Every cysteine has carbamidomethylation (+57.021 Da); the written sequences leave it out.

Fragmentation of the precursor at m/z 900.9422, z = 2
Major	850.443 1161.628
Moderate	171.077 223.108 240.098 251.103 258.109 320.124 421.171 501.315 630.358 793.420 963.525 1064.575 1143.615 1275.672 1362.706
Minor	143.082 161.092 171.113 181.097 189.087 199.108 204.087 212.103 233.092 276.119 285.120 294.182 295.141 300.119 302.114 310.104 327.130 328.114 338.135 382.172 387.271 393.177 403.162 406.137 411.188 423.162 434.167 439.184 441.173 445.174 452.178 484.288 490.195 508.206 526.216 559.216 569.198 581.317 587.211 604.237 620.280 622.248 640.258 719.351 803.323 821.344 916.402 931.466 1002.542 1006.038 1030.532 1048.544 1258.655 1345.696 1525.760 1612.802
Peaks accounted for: 387.271 y3 +RVL, 501.315 y4 +N, 630.358 y5 +E, 793.420 y6 +Y, 850.443 y7 +G, 963.525 y8 +I, 1064.575 y9 +T, 1161.628 y10 +P, 581.317 y10²⁺, 1275.672 y11 +N, 1362.706 y12 +S, 1525.760 y13 +Y, 1612.802 y14 +S, 189.087 b2 +TS, 276.119 b3 +S, 439.184 b4 +Y, 526.216 b5 +S, 640.258 b6 +N, 484.288 y4-NH3, 1143.615 y10-H2O, 1258.655 y11-NH3, 171.077 b2-H2O, 258.109 b3-H2O, 421.171 b4-H2O, 508.206 b5-H2O, 622.248 b6-H2O, 161.092 a2, 411.188 a4, 171.113 internal-IG, 181.097 internal-PT-H2O, 199.108 internal-PT, 212.103 internal-NP, 223.108 internal-SY-CO, 233.092 internal-SY-H2O, 251.103 internal-SY, 320.124 internal-SSY-H2O, 338.135 internal-SSY, 452.178 internal-SYSN
Interpretation: TSSYSNPTIGYENRVL
Chance of being right: 0.99
Explained intensity: 83%
Protein match: Galectin-3-binding protein (Lgals3bp, Q07797)
Position in protein: 500-515
Protein's organism: Mus musculus

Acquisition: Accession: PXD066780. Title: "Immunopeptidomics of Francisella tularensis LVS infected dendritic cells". The experiment did not involve protease digestion of the sample. Instrument = Q Exactive.